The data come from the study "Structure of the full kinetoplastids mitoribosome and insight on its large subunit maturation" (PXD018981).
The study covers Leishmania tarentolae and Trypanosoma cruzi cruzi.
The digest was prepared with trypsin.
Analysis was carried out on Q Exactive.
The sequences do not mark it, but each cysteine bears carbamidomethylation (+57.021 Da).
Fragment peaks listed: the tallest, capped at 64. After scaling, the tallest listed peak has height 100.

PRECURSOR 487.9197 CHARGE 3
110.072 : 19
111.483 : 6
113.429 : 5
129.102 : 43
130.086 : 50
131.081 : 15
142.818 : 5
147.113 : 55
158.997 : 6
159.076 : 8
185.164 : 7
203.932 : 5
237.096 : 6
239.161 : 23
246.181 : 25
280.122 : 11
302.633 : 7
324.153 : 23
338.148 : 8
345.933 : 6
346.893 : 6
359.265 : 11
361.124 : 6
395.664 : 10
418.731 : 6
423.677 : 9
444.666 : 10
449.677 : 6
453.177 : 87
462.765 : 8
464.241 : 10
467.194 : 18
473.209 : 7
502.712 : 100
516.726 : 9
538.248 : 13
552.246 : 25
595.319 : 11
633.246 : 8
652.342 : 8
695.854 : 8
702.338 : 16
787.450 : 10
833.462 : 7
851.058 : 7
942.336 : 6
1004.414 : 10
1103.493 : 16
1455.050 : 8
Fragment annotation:
147.113  y1
246.181  y2
359.265  y3
787.450  y7
462.765  y8++
595.319  y11++
652.342  y12++
695.854  y13++
464.241  y13+++
159.076  b2
467.194  b5
338.148  b7++
395.664  b8++
453.177  b9++
1004.414  b10
502.712  b10++
1103.493  b11
552.246  b11++
129.102  y1-H2O
130.086  y1-NH3
444.666  b9-NH3++
131.081  a2
110.072  imm(H)
Potential peptides:
1. ASNHGAHDDVVLVK: 0.99
Elemental formula: C62H100N20O21; Calculated monoisotopic mass: 1460.7372 Da; Mass error: +0.1 ppm; Intensity explained: 72%; Bonds covered: 12 of 13; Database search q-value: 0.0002; Precursor neutral mass: 1460.737 Da